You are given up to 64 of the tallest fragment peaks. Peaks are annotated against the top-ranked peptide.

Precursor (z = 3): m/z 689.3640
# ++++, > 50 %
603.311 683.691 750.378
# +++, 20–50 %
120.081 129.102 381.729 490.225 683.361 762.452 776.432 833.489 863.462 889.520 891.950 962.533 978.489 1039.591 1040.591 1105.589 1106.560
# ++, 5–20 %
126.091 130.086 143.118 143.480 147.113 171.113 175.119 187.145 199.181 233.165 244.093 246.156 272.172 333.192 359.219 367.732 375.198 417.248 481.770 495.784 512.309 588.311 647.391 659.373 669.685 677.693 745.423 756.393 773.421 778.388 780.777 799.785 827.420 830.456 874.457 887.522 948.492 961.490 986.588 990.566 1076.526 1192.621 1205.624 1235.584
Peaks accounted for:
m/z 147.113: y1
m/z 333.192: y2
m/z 647.391: y5
m/z 776.432: y6
m/z 889.520: y7
m/z 990.566: y8
m/z 495.784: y8++
m/z 1105.589: y9
m/z 1192.621: y10
m/z 827.420: y14++
m/z 891.950: y15++
m/z 948.492: y16++
m/z 171.113: b1
m/z 512.309: b4
m/z 659.373: b5
m/z 773.421: b6
m/z 961.490: b8
m/z 1076.526: b9
m/z 129.102: y1-H2O
m/z 130.086: y1-NH3
m/z 756.393: b6-NH3
m/z 143.118: a1
m/z 745.423: a6
m/z 683.361: prec-H2O+++
m/z 683.691: prec-NH3+++
m/z 120.081: F immonium
Peptide candidates:
#1 [Acetyl]-KLEVFNTSDTLESKVWK (90%)
Modifications: acetylation on the N-terminus; Theoretical neutral mass: 2065.0732 Da; Explained intensity: 40%; Bonds covered: 14 of 16; Protein: Condensin complex subunit dpy-26 (dpy-26, G5EGE9); Protein positions: 484-500; Taxon: Caenorhabditis elegans

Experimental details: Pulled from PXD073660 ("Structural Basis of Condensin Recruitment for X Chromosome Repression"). Material from Caenorhabditis elegans was analysed. Experimental condition: treatment: BS3 cross-linking; dose: 0.5 mM BS3; extract: in-gel trypsin digest of cross-linked bands. Enzymatic digestion was performed using trypsin. These spectra were measured on Orbitrap Ascend.